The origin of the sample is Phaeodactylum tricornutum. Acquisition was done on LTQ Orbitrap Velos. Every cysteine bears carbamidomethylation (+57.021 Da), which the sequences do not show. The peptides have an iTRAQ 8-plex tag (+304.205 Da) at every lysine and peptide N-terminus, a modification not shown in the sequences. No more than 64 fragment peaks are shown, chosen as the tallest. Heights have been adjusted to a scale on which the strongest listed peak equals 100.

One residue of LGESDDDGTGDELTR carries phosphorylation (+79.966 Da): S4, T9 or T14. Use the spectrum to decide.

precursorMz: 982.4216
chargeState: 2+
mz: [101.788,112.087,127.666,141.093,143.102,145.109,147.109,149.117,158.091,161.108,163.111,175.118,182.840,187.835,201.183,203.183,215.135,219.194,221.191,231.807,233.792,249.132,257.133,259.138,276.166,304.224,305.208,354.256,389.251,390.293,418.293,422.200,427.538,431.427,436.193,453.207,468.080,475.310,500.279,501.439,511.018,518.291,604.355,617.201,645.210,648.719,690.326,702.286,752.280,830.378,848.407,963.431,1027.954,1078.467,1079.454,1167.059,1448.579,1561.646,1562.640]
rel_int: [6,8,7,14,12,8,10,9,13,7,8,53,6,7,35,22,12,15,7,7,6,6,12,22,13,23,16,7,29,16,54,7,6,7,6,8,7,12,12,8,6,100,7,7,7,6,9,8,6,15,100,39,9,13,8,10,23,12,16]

So it is S4: LGES(+79.97)DDDGTGDELTR. Ion evidence (y8 at 848.407, y9 at 963.431 and y10 at 1078.467) fits S4, not T9. It is S4, and not T14, that fits y4 at 518.291, y8 at 848.407 and y9 at 963.431.

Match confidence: very strong
Fragment ions: 112.087 [imm. R-NH3], 158.091 [y1-NH3], 175.118 [y1], 215.135 [internal LT], 259.138 [y2-NH3], 276.166 [y2], 305.208 [tag ion], 389.251 [y3], 390.293 [a1], 418.293 [b1], 475.310 [b2], 500.279 [y4-H2O], 518.291 [y4], 604.355 [b3], 690.326 [y6], 830.378 [y8-H2O], 848.407 [y8], 963.431 [y9], 1078.467 [y10], 1079.454 [y10 13C], 1448.579 [y14-H3PO4]